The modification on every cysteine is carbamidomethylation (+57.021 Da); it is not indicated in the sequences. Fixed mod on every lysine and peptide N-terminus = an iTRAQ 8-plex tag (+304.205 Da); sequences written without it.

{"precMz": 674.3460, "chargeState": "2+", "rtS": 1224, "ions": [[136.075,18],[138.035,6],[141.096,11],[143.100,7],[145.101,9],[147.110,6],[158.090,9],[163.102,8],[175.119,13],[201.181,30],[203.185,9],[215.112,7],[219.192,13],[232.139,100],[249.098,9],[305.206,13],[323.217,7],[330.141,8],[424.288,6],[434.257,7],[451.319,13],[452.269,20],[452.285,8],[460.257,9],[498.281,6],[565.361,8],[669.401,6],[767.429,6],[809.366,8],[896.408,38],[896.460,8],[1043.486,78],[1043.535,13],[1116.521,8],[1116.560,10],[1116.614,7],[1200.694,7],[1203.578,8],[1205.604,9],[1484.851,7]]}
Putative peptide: FSGYELDGR (near certain, 99%)
Elemental formula: C53[13C]7H90N15[15N]O19
Calculated monoisotopic mass: 1346.6773 Da
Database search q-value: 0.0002
From protein: RRM domain-containing protein (Ahy_B01g054087, A0A445AT93)
Residues: 198-206
Precursor neutral mass: 1346.677 Da
Order not shown by the fragments: G3-E5, L6-D7
Ion assignments: 136.075 (Imm-Y) | 158.090 (y1-NH3) | 175.119 (y1) | 215.112 (y2-NH3) | 232.139 (y2) | 330.141 (y3-NH3) | 424.288 (a1) | 452.285 (b1) | 460.257 (y4) | 809.366 (y7) | 896.408 (y8) | 1116.560 (b7)

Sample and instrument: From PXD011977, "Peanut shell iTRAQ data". The sample originates from Arachis hypogaea. Sample details: run type: fraction series; material: shell; extract: high-pH reversed-phase peptide fraction; itraq channels: mixed treatment conditions. The proteins were cleaved with trypsin. Run on TripleTOF 5600.